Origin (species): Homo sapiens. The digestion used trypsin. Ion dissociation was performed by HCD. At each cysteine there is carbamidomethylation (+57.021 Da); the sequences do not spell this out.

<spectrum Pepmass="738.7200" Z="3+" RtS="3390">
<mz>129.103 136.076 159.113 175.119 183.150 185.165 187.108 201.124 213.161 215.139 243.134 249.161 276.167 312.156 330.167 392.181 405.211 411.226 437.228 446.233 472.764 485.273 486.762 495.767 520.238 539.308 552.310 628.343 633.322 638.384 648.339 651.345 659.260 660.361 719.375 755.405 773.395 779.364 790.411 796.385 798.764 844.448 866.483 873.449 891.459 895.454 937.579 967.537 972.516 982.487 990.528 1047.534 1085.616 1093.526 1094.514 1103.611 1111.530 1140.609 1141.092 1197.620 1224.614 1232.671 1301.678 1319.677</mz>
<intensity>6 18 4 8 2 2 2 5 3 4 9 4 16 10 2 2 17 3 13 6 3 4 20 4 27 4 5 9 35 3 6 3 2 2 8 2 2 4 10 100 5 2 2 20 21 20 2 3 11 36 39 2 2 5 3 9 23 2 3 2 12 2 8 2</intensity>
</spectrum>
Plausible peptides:
1. KNLEYAATVLESVYIDETR, 99%
Mods: none; Cleavages seen: 15 of 18; Observed mass: 2213.138 Da; Residues the ladder does not order: K1-E4
Annotated peaks: 136.076 imm(Y), 159.113 internal SV-CO, 175.119 y1, 185.165 internal VL-CO, 187.108 internal SV, 201.124 internal TV, 213.161 internal VL, 215.139 internal LE-CO, 243.134 internal LE, 276.167 y2, 312.156 internal LES-H2O, 330.167 internal LES, 392.181 internal YID, 405.211 y3, 437.228 b8-H2O++, 446.233 b8++, 485.273 b4, 486.762 b9-H2O++, 495.767 b9++, 520.238 y4, 552.310 b10++, 633.322 y5, 648.339 b5, 651.345 b12-H2O++, 719.375 b6, 779.364 y6-NH3, 790.411 b7, 796.385 y6, 873.449 b8-H2O, 891.459 b8, 895.454 y7, 972.516 b9-H2O, 982.487 y8, 990.528 b9, 1093.526 y9-H2O, 1103.611 b10, 1111.530 y9, 1224.614 y10, 1301.678 b12-H2O, 1319.677 b12